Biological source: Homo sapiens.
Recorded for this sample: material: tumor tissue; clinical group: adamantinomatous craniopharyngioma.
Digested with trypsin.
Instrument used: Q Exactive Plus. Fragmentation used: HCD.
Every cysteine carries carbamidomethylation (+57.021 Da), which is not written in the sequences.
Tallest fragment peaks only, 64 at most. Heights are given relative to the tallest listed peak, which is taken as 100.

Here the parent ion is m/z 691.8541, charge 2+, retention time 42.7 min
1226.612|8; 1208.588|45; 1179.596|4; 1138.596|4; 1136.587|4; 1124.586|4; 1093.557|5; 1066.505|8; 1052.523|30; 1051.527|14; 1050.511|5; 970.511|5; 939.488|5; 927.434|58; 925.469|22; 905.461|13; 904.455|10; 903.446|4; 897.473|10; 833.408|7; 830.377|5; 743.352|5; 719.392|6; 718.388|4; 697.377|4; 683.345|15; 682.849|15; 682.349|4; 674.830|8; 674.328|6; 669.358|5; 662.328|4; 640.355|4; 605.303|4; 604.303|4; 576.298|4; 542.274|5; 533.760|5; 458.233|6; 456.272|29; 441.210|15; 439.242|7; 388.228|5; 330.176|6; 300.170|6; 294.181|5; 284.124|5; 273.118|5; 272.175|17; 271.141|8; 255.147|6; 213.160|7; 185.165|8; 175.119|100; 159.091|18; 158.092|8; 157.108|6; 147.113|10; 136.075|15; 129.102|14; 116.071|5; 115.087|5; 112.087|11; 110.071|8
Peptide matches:
#1 WLRPSGPMPADR (very high)
PTMs: none
Precursor error: +0.8 ppm
Matched intensity: 63%
Bond coverage: 8 of 11
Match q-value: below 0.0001
Protein's organism: Homo sapiens
Observed mass: 1381.694 Da
Peak identities:
1226.612|8 unknown; 1208.588|45 b11; 1179.596|4 y11-NH3; 1138.596|4 unknown; 1136.587|4 unknown; 1124.586|4 unknown; 1093.557|5 b10; 1066.505|8 y10-NH3; 1052.523|30 unknown; 1051.527|14 unknown; 1050.511|5 unknown; 970.511|5 unknown; 939.488|5 unknown; 927.434|58 y9; 925.469|22 b8; 905.461|13 unknown; 904.455|10 unknown; 903.446|4 unknown; 897.473|10 a8; 833.408|7 unknown; 830.377|5 y8; 743.352|5 y7; 719.392|6 unknown; 718.388|4 unknown; 697.377|4 b6; 683.345|15 p-NH3++; 682.849|15 p-H2O++; 682.349|4 unknown; 674.830|8 unknown; 674.328|6 unknown; 669.358|5 unknown; 662.328|4 unknown; 640.355|4 b5; 605.303|4 unknown; 604.303|4 unknown; 576.298|4 unknown; 542.274|5 y10++; 533.760|5 y10-NH3++; 458.233|6 y4; 456.272|29 b3; 441.210|15 y4-NH3; 439.242|7 b3-NH3; 388.228|5 unknown; 330.176|6 unknown; 300.170|6 b2; 294.181|5 unknown; 284.124|5 int(PAD); 273.118|5 y2-NH3; 272.175|17 a2; 271.141|8 unknown; 255.147|6 unknown; 213.160|7 unknown; 185.165|8 unknown; 175.119|100 y1; 159.091|18 imm W; 158.092|8 y1-NH3; 157.108|6 y1-H2O; 147.113|10 unknown; 136.075|15 unknown; 129.102|14 unknown; 116.071|5 unknown; 115.087|5 unknown; 112.087|11 imm R-NH3; 110.071|8 unknown